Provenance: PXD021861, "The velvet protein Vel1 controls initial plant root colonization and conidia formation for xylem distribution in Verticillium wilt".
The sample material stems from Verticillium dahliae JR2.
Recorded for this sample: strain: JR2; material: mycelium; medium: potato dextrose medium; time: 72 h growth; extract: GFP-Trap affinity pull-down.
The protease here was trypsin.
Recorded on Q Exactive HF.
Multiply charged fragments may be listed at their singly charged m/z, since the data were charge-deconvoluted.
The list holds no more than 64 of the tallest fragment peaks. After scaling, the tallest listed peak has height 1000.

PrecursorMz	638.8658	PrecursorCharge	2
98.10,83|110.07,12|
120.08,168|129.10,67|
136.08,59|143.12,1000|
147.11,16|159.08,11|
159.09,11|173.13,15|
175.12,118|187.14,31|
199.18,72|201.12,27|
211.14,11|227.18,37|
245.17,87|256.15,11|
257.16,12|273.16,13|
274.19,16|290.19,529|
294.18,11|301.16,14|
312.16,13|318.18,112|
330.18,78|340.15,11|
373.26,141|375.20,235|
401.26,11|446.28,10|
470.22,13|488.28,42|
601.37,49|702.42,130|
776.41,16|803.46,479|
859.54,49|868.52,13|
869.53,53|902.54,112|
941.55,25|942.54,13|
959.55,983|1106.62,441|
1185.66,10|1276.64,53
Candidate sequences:
  [Carbamidomethyl]-LFGVTTLDVVR	0.75
Observed mass: 1275.717 Da
Fragment annotation: 120.08 = F immonium, 143.12 = a1+, 173.13 = internal-VT-CO, 175.12 = y1+, 201.12 = internal-VT, 257.16 = y2-NH3+, 274.19 = y2+, 290.19 = a2+, 318.18 = b2+, 373.26 = y3+, 375.20 = b3+, 488.28 = y4+, 601.37 = y5+, 702.42 = y6+, 803.46 = y7+, 902.54 = y8+, 941.55 = y9-H2O+, 959.55 = y9+, 1106.62 = y10+